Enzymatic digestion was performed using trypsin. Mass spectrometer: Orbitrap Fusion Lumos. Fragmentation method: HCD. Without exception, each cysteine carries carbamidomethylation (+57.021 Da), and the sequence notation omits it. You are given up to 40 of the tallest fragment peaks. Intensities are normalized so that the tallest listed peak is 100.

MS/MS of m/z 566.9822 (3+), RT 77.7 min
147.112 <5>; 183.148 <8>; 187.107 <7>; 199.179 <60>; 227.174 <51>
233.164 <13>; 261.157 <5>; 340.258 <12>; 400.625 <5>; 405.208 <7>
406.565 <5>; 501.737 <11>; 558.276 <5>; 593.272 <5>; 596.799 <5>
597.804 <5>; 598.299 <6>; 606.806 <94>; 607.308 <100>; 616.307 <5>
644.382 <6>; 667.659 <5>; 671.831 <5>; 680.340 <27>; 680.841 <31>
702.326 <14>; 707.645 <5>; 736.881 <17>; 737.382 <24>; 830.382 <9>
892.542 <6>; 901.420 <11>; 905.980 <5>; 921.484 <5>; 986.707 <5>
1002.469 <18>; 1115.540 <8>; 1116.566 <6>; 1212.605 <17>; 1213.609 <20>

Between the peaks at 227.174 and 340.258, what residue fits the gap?
It works out to 113.084, which fits leucine or isoleucine (L/I) (residue mass 113.084).

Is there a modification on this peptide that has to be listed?
None to report.

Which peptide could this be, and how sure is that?
LLLFPLTAQHENFR
Probability correct: 0.99
Lower-ranked matches: none

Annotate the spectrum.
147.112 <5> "unknown"; 183.148 <8> "unknown"; 187.107 <7> "unknown"; 199.179 <60> "a2"; 227.174 <51> "b2"
233.164 <13> "internal LF-CO"; 261.157 <5> "internal LF"; 340.258 <12> "b3"; 400.625 <5> "unknown"; 405.208 <7> "unknown"
406.565 <5> "unknown"; 501.737 <11> "y8^2"; 558.276 <5> "y9^2"; 593.272 <5> "unknown"; 596.799 <5> "unknown"
597.804 <5> "y10-H2O^2"; 598.299 <6> "unknown"; 606.806 <94> "y10^2"; 607.308 <100> "y10^2 isotope"; 616.307 <5> "unknown"
644.382 <6> "unknown"; 667.659 <5> "unknown"; 671.831 <5> "y11-NH3^2"; 680.340 <27> "y11^2"; 680.841 <31> "y11^2 isotope"
702.326 <14> "y5"; 707.645 <5> "unknown"; 736.881 <17> "y12^2"; 737.382 <24> "y12^2 isotope"; 830.382 <9> "y6"
892.542 <6> "unknown"; 901.420 <11> "y7"; 905.980 <5> "unknown"; 921.484 <5> "unknown"; 986.707 <5> "unknown"
1002.469 <18> "y8"; 1115.540 <8> "unknown"; 1116.566 <6> "unknown"; 1212.605 <17> "y10"; 1213.609 <20> "y10 isotope"

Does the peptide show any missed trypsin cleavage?
Missed sites: 0.

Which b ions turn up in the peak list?
b2 and b3.

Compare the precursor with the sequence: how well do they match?
The error is -0.3 ppm relative to the theoretical m/z of 566.9824.